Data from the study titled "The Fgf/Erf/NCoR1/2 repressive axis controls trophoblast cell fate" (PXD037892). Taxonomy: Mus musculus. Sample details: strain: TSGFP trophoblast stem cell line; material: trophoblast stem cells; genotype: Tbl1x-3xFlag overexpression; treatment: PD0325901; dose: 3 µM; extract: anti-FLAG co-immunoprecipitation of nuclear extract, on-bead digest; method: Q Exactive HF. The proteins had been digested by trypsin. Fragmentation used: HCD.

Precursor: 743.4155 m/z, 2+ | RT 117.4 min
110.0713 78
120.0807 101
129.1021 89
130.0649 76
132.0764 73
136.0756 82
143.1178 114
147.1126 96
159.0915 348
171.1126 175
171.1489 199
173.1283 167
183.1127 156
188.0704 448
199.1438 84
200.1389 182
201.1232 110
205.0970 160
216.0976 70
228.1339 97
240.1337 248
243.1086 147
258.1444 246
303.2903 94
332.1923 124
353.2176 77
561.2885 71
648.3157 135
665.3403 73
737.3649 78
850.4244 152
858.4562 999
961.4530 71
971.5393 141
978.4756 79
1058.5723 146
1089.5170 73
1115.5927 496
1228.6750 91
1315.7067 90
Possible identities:
* VASLGSLPLSGVEEK (prob. 0.90)
Modified residues: none
Chemical formula: C65H112N16O23
Calculated monoisotopic mass: 1484.8086 Da
Mass error: +5.3 ppm
Explained intensity: 56%
Protein: Histone-lysine N-methyltransferase 2B (Kmt2b, O08550)
Position in protein: 782-796
Species: Mus musculus
Peak assignments: 147.1126: y1+; 561.2885: y5+; 648.3157: y6+; 858.4562: y8+; 971.5393: y9+; 1058.5723: y10+; 1115.5927: y11+; 1228.6750: y12+; 1315.7067: y13+; 171.1126: b2+; 258.1444: b3+; 129.1021: y1-H2O+; 240.1337: b3-H2O+; 353.2176: b4-H2O+; 143.1178: a2+; 173.1283: internal-SL-CO; 183.1127: internal-SL-H2O; 201.1232: internal-SL